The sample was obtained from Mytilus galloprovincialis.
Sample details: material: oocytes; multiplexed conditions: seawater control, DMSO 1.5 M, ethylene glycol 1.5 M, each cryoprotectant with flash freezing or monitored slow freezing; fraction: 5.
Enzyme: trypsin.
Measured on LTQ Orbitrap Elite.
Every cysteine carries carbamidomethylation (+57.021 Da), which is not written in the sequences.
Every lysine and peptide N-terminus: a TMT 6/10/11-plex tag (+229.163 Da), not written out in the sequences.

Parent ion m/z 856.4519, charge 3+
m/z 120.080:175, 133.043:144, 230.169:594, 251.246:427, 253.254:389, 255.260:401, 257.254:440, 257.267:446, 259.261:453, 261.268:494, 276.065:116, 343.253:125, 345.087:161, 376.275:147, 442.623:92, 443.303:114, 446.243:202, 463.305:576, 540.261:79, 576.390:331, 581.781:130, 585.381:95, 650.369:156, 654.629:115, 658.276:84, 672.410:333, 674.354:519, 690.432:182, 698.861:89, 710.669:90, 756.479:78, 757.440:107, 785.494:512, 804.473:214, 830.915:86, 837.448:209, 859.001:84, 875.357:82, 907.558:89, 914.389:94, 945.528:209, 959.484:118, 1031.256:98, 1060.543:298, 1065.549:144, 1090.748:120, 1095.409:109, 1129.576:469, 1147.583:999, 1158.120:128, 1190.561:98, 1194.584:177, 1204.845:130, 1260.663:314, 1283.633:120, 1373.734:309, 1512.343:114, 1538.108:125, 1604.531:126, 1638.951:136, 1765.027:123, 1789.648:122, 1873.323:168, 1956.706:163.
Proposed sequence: LLESLCDSIIETCNNISK, near certain, 99%
Precursor mass error: -1.9 ppm; Backbone bonds with an ion: 15 of 17; From protein: Piezo-type mechanosensitive ion channel component (MGAL_10B036906, A0A8B6E403); Position in protein: 1484-1501; Measured neutral mass: 2566.334 Da; Order not shown by the fragments: L2-E3, T12-C13
Fragment assignments:
mz,ion
133.04,imm C(cam)
230.17,intact tag
343.25,b1
376.28,y1
463.31,y2
576.39,y3
585.38,b3
672.41,b4
690.43,y4
785.49,b5
804.47,y5
945.53,b6
1060.54,b7
1065.55,y7
1129.58,b8-H2O
1147.58,b8
1194.58,y8
1260.66,b9
1373.73,b10